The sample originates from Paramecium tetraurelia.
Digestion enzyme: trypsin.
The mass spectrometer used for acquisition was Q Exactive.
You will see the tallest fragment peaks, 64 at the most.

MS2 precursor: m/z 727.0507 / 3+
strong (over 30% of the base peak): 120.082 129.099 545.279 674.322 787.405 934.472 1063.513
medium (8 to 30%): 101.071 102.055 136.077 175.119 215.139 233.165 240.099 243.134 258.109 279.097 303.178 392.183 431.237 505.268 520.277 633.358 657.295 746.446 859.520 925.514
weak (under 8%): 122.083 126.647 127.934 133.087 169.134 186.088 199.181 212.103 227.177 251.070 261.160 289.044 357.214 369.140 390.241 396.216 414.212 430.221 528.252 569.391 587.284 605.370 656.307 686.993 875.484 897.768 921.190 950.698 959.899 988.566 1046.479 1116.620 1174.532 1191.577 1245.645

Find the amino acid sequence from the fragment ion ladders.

The neutral mass calculated from the precursor m/z 727.0507 and charge 3+ is 2178.130 Da.

y ions read from the C-terminal end; the starting point is water plus a proton (19.018):
y1 175.119: +156.101 = R
y2 303.178: +128.059 = Q
y3 431.237: +128.059 = Q
y4 545.279: +114.042 = N
y5 674.322: +129.043 = E
y6 787.405: +113.083 = L/I
y7 934.472: +147.067 = F
y8 1063.513: +129.041 = E
y9 1191.577: +128.064 = Q
Taking the last y ion from MH+ leaves 987.56 = a gap (residues unknown)

b ladder, read from the N-terminal end, beginning with a proton (1.007):
b ion 357.214: +356.207 = a gap (residues unknown)
b ion 520.277: +163.063 = Y
b ion 633.358: +113.081 = L/I
b ion 746.446: +113.088 = L/I
b ion 859.520: +113.074 = L/I
b ion 988.566: +129.046 = E
b ion 1116.620: +128.054 = Q

So far the sequence reads [gap 356.207]YLLLEQEFLENQQR, with masses in place of the unread parts. Leu and Ile weigh the same, so both are written L.

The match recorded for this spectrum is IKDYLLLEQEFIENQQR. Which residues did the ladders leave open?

- IKD: calculated 356.206, observed 356.207
Peptide mass: 2178.132 Da (calculated).

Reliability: 99%
Peak identities: 175.119 (y1), 303.178 (y2), 431.237 (y3), 545.279 (y4), 674.322 (y5), 787.405 (y6), 934.472 (y7), 1063.513 (y8), 1191.577 (y9), 357.214 (b3), 520.277 (b4), 633.358 (b5), 746.446 (b6), 859.520 (b7), 988.566 (b8), 1116.620 (b9), 414.212 (y3-NH3), 528.252 (y4-NH3), 656.307 (y5-H2O), 657.295 (y5-NH3), 1046.479 (y8-NH3), 1174.532 (y9-NH3), 587.284 (y9-H2O++), 605.370 (a5), 199.181 (LL-CO internal), 215.139 (LE-CO internal), 227.177 (LL internal), 233.165 (FI-CO internal), 240.099 (EQ-H2O internal), 243.134 (LE internal), 258.109 (EQ internal), 261.160 (FI internal), 279.097 (DY internal), 390.241 (YLL internal), 392.183 (DYL internal), 505.268 (DYLL internal), 101.071 (Imm-Q), 102.055 (Imm-E), 120.082 (Imm-F), 136.077 (Imm-Y)